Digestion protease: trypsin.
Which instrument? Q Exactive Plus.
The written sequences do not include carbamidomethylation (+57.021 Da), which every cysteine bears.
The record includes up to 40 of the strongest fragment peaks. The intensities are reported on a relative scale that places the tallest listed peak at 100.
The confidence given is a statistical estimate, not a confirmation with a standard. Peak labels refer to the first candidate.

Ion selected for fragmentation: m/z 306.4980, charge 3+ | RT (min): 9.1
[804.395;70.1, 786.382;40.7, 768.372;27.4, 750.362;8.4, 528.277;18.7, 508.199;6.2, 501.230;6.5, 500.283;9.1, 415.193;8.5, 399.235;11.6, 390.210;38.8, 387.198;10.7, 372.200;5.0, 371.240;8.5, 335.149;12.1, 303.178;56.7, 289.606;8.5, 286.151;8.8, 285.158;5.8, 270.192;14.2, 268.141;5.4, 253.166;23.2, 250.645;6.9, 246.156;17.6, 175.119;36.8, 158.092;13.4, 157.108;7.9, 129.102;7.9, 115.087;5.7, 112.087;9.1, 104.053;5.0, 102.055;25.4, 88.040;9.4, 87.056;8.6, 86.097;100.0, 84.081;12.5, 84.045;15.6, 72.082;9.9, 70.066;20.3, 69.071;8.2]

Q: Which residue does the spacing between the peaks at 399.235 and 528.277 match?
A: Difference 129.042, in line with glutamate (E) (residue mass 129.043).

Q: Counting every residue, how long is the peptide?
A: The peptide is 8 residues long.

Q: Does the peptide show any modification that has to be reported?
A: None.

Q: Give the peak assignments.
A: 84.045 (immonium E-H2O); 86.097 (immonium L/I); 102.055 (immonium E); 112.087 (immonium R-NH3); 157.108 (y1-H2O); 158.092 (y1-NH3); 175.119 (y1); 246.156 (y2); 253.166 (b2-NH3); 270.192 (b2); 286.151 (y3-NH3); 303.178 (y3); 371.240 (a3); 372.200 (y4-H2O); 390.210 (y4); 399.235 (b3); 415.193 (REE internal); 500.283 (a4); 528.277 (b4); 786.382 (y7-H2O); 804.395 (y7)

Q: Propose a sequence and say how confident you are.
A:
* IREESGAR (0.99)

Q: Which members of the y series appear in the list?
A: y1, y2, y3, y4 and y7.

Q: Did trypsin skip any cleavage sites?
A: The chain stayed uncut after R2, which makes 1.

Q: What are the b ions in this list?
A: b2, b3 and b4.

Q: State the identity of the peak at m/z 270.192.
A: Ion: b2. m/z: 270.192. Corresponds to the first 2 residues (IR), charge 1+.